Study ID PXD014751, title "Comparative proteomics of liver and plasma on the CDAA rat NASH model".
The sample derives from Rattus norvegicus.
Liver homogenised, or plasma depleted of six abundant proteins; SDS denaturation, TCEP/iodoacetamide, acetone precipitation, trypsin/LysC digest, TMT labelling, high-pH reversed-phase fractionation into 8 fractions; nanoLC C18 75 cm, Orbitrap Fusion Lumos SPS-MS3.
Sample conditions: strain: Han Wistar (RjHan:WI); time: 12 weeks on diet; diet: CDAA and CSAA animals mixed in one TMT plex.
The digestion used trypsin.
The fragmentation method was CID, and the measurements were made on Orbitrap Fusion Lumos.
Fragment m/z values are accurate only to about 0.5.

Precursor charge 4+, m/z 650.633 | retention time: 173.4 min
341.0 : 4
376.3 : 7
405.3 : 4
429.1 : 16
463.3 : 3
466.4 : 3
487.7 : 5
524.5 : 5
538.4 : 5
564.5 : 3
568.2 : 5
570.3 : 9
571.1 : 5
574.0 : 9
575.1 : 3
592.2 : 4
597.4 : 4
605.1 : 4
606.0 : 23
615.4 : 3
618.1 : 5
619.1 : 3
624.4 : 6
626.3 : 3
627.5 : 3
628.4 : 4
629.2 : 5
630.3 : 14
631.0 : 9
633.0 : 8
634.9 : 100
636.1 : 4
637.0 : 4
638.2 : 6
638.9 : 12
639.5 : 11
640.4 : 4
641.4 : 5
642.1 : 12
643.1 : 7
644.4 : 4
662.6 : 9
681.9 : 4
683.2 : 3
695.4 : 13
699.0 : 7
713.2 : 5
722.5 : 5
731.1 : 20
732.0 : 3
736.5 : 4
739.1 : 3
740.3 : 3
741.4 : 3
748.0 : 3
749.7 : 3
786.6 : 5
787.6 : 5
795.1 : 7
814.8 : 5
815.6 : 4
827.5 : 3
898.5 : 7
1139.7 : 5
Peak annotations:
| m/z | ion |
|---|---|
| 376.3 | y1 |
| 463.3 | y2 |
| 606.0 | y7++ |
| 662.6 | y8++ |
| 827.5 | b7 |
| 898.5 | b8 |
| 638.9 | b11++ |
| 695.4 | b12++ |
| 570.3 | b4 or b10++ |
| 630.3 | b11-H2O++ or b11-NH3++ |
| 731.1 | y9++ or b13++ |
Rank 1: [TMT6plex]-IAVGISGAIQHLAGM[Oxidation]K[TMT6plex]DSK[TMT6plex], 0.99
Calculated mass: 2598.5136 Da; Matched intensity: 25%; Cleavages seen: 6 of 18; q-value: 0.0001; Observed mass: 2598.503 Da; Peptide ends: one end was not made by the enzyme